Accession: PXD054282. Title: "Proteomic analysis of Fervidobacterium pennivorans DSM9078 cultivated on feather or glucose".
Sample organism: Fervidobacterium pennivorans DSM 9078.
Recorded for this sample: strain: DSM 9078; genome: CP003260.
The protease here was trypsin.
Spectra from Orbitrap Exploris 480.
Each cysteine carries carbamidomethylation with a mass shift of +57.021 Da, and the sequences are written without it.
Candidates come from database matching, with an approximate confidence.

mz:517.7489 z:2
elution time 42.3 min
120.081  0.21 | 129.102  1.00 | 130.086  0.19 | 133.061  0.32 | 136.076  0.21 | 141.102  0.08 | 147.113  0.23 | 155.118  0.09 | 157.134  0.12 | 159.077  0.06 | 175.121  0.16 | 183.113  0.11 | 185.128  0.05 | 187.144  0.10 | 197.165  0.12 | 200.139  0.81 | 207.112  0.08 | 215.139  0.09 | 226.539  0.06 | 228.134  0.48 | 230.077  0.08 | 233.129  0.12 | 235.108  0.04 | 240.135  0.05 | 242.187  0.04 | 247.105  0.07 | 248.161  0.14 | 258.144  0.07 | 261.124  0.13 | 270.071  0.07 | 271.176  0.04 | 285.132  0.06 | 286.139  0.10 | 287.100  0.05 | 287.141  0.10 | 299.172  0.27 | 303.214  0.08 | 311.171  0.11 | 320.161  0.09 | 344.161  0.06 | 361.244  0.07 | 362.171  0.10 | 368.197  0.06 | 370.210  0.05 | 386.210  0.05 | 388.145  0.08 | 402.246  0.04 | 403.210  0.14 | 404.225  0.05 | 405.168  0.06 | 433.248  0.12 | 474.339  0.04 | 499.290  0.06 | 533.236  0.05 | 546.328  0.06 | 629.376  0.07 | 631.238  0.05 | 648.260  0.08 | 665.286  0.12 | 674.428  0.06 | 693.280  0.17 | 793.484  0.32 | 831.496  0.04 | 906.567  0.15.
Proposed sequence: NIAAPYTGNN
Conf.: near certain, 99%
Runners-up: none
Formula: C44H67N13O16; Bonds covered: 6 of 9; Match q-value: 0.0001; Species: Fervidobacterium pennivorans; Peptide ends: one end was not made by the enzyme
Fragment matches: y1+ at 133.061, imm Y at 136.076, a2+ at 200.139, b2+ at 228.134, y2-NH3+ at 230.077, int AAP at 240.135, y2+ at 247.105, a3+ at 271.176, y3-NH3+ at 287.100, b3+ at 299.172, int PYT-H2O at 344.161, int PYT at 362.171, b4+ at 370.210, y4-NH3+ at 388.145, y4+ at 405.168, int PYTGN at 533.236, y6-NH3+ at 648.260, y6+ at 665.286